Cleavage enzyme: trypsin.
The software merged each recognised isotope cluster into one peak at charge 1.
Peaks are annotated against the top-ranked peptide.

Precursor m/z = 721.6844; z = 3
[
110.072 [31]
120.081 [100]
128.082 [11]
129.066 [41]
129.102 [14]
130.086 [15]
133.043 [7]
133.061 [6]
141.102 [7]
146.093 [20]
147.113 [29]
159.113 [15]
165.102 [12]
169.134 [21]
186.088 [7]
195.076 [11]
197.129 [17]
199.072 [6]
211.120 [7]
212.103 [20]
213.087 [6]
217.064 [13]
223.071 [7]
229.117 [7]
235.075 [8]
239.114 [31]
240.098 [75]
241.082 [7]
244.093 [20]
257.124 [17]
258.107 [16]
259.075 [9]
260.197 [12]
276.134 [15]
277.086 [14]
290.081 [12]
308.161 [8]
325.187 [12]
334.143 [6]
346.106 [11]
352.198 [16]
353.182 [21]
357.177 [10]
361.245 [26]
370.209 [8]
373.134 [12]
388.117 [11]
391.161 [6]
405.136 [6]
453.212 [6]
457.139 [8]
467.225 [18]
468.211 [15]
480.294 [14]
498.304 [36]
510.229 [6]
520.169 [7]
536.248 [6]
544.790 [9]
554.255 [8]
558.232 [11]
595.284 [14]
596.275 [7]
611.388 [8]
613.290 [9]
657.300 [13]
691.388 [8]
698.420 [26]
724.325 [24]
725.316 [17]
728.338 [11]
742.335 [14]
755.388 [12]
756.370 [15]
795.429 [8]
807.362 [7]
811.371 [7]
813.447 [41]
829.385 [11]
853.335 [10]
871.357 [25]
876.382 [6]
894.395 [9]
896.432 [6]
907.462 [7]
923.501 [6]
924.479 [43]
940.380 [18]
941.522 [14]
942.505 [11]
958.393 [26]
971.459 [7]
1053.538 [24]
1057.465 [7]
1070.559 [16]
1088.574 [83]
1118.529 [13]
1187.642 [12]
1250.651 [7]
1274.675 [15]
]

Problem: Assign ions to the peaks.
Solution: 147.113 y1 +K, 260.197 y2 +L, 361.245 y3 +T, 498.304 y4 +H, 611.388 y5 +L, 698.420 y6 +S, 813.447 y7 +D, 1088.574 y9 +FQ, 544.790 y9^2, 1187.642 y10 +V, 1274.675 y11 +S, 257.124 b2 +QQ, 370.209 b3 +L, 613.290 b5 +DQ, 742.335 b6 +E, 129.102 y1-H2O, 130.086 y1-NH3, 480.294 y4-H2O, 795.429 y7-H2O, 923.501 y8-H2O, 924.479 y8-NH3, 1070.559 y9-H2O, 239.114 b2-H2O, 240.098 b2-NH3, 352.198 b3-H2O, 353.182 b3-NH3, 467.225 b4-H2O, 468.211 b4-NH3, 595.284 b5-H2O, 724.325 b6-H2O, 725.316 b6-NH3, 871.357 b7-H2O, 958.393 b8-H2O, 1057.465 b9-H2O, 217.064 int M(+15.99)S-H2O, 229.117 int LD, 235.075 int M(+15.99)S, 244.093 int DQ, 258.107 int QE, 259.075 int EM(+15.99)-H2O, 276.134 int FQ, 277.086 int EM(+15.99), 334.143 int M(+15.99)SV, 357.177 int QLD, 373.134 int DQE, 391.161 int FQD, 453.212 int DSLH, 520.169 int DQEM(+15.99), 110.072 immonium H, 120.081 immonium F

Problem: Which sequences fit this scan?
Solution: {"QQLDQEM(+15.99)SVFQDSLHTLK": "99%"}

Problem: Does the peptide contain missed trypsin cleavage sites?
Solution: Missed cleavages: none.

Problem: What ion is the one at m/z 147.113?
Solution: The peak at m/z 147.113 is the ion y1, which here means the last residue (K), charge 1+.

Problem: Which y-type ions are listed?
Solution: y1, y2, y3, y4, y5, y6, y7, y9, y10 and y11.

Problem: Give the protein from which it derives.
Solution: Prefoldin subunit 5 (LOC118269996, A0A2H1W8K1, Spodoptera frugiperda), residues 30 to 47.